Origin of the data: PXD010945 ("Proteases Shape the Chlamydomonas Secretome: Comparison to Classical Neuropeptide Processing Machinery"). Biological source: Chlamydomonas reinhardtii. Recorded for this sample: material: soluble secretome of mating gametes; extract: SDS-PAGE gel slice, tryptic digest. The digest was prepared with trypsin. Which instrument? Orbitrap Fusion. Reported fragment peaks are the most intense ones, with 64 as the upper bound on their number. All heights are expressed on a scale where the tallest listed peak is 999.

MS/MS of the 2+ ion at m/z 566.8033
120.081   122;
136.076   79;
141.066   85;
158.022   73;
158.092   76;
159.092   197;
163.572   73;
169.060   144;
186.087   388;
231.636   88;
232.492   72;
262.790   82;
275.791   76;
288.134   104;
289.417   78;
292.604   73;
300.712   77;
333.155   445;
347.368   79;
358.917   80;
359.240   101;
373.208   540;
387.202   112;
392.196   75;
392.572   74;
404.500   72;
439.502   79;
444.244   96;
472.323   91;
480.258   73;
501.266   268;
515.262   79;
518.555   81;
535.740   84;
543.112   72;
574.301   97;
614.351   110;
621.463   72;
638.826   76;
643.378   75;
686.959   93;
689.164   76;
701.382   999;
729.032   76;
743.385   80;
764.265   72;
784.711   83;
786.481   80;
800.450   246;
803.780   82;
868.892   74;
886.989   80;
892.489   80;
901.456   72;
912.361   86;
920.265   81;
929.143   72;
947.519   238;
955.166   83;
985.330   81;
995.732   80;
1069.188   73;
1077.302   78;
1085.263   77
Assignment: ANFVSLGAPEK
Assignment confidence: confident, 99%
Not ruled out: none in contention
Modifications: none | Formula: C51H81N13O16 | Theoretical neutral mass: 1131.5924 Da | Error: -0.3 ppm | Matched intensity: 46% | Bonds covered: 7 of 10 | Protein's organism: Chlamydomonas reinhardtii | Observed mass: 1131.592 Da | Residues whose order the peaks leave open: A1-N2, P9-K11
Labelled peaks: 701.382 y7, 373.208 y3, 333.155 b3, 186.087 b2, 501.266 y5, 800.450 y8, 947.519 y9, 169.060 b2-NH3, 120.081 immonium F, 614.351 y6, 444.244 y4, 158.092 a2